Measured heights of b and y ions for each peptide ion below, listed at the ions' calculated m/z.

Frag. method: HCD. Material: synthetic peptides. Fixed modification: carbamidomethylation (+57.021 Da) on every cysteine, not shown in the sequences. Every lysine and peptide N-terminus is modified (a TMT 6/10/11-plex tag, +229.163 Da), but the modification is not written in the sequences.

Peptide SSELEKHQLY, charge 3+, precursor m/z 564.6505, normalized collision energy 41
"182.081","6" = y1
"295.165","2" = y2
"317.202","4" = b1
"404.234","7" = b2
"533.277","37" = b3
"566.834","100" = b6^2+
"635.364","20" = b7^2+
"646.361","19" = b4
"699.393","2" = b8^2+
"775.404","20" = b5

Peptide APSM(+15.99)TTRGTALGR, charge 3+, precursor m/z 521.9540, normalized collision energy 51
"175.119","71" = y1
"232.140","18" = y2
"301.207","100" = b1
"345.224","13" = y3
"365.720","24" = y7^2+
"398.260","7" = b2
"416.243","54" = y8^2+
"466.767","7" = y9^2+
"485.292","39" = b3
"517.309","17" = y5
"574.331","67" = y6
"610.319","2" = b10^2+
"632.328","2" = b4
"695.372","2" = b12^2+

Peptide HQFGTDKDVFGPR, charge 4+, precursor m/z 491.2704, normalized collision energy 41
"175.119","15" = y1
"184.118","22" = b1^2+
"248.147","28" = b2^2+
"272.172","9" = y2
"321.682","2" = b3^2+
"329.193","18" = y3
"350.192","3" = b4^2+
"367.229","100" = b1
"476.262","30" = y4
"495.288","37" = b2
"524.311","19" = y7^2+
"575.330","37" = y5
"581.825","10" = y8^2+
"632.348","8" = y9^2+
"642.356","3" = b3
"660.859","24" = y10^2+
"690.357","10" = y6
"694.372","4" = b8^2+
"699.378","2" = b4
"734.393","6" = y11^2+
"894.478","2" = b12^2+
"915.452","1" = b6

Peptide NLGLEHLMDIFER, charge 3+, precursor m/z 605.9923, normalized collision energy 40
"175.119","32" = y1
"226.119","1" = y3^2+
"304.162","4" = y2
"344.213","21" = b1
"447.256","34" = b6^2+
"451.230","8" = y3
"457.297","17" = b2
"503.798","4" = b7^2+
"514.319","68" = b3
"530.766","3" = y8^2+
"564.314","50" = y4
"569.318","1" = b8^2+
"626.831","10" = b9^2+
"627.403","53" = b4
"679.341","20" = y5
"680.340","6" = y11^2+
"756.445","100" = b5
"810.381","48" = y6
"893.504","4" = b6
"923.466","33" = y7
"1060.524","6" = y8
"1189.567","2" = y9

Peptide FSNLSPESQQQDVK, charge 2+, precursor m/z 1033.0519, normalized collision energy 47
"376.276","64" = y1
"377.239","79" = b1
"464.271","65" = b2
"475.344","52" = y2
"578.314","100" = b3
"590.371","9" = y3
"691.398","21" = b4
"718.430","4" = y4
"778.430","17" = b5
"846.488","2" = y5
"1004.525","2" = b7

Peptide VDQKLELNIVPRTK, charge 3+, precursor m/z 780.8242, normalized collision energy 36
"329.239","77" = b1
"365.742","20" = y4^2+
"376.276","90" = y1
"415.276","10" = y5^2+
"444.266","85" = b2
"465.295","10" = b4^2+
"471.819","8" = y6^2+
"477.323","22" = y2
"521.837","14" = b5^2+
"528.840","9" = y7^2+
"572.324","3" = b3
"585.382","58" = y8^2+
"586.358","54" = b6^2+
"642.900","18" = b7^2+
"649.903","7" = y9^2+
"699.922","100" = b8^2+
"706.445","17" = y10^2+
"730.477","47" = y4
"756.464","52" = b9^2+
"805.998","37" = b10^2+
"829.546","16" = y5
"885.074","9" = y11^2+
"929.582","9" = b4
"932.575","7" = b12^2+
"942.630","5" = y6
"949.104","35" = y12^2+
"1006.617","28" = y13^2+
"1056.673","30" = y7
"1169.757","15" = y8
"1171.709","11" = b6
"1298.799","7" = y9
"1411.883","8" = y10

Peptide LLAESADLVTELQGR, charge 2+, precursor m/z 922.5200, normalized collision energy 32
"175.119","15" = y1
"232.140","9" = y2
"343.254","100" = b1
"360.199","8" = y3
"456.338","76" = b2
"473.283","34" = y4
"527.375","46" = b3
"602.326","7" = y5
"656.418","53" = b4
"703.373","20" = y6
"743.450","20" = b5
"802.442","13" = y7
"814.487","12" = b6
"915.526","77" = y8
"929.514","74" = b7
"1030.553","18" = y9
"1042.598","25" = b8
"1101.590","16" = y10
"1141.667","25" = b9
"1188.622","41" = y11
"1242.714","7" = b10
"1317.664","28" = y12
"1371.757","13" = b11
"1388.702","48" = y13
"1484.841","6" = b12
"1501.786","50" = y14
"1612.900","3" = b13
"1669.921","4" = b14

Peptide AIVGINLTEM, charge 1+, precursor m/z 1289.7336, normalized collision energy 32
"301.207","38" = b1
"380.149","2" = y3
"414.291","73" = b2
"513.360","76" = b3
"570.381","100" = b4
"683.465","71" = b5
"797.508","100" = b6
"876.450","2" = y8
"910.592","58" = b7
"1011.640","30" = b8
"1140.683","28" = b9

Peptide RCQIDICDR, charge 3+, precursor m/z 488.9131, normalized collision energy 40
"175.119","58" = y1
"193.639","7" = b1^2+
"273.655","8" = b2^2+
"290.146","6" = y2
"337.684","11" = b3^2+
"386.271","4" = b1
"394.226","3" = b4^2+
"450.177","22" = y3
"451.739","100" = b5^2+
"508.281","6" = b6^2+
"546.302","24" = b2
"563.261","43" = y4
"588.297","3" = b7^2+
"645.810","8" = b8^2+
"674.361","3" = b3
"678.288","39" = y5
"791.372","10" = y6
"902.472","9" = b5
"919.430","3" = y7
"1079.461","5" = y8

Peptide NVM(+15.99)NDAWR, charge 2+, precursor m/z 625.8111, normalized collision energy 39
"175.119","81" = y1
"344.213","67" = b1
"361.198","11" = y2
"432.235","100" = y3
"443.282","43" = b2
"547.262","6" = y4
"590.317","4" = b3
"661.305","11" = y5
"819.387","7" = b5
"890.424","2" = b6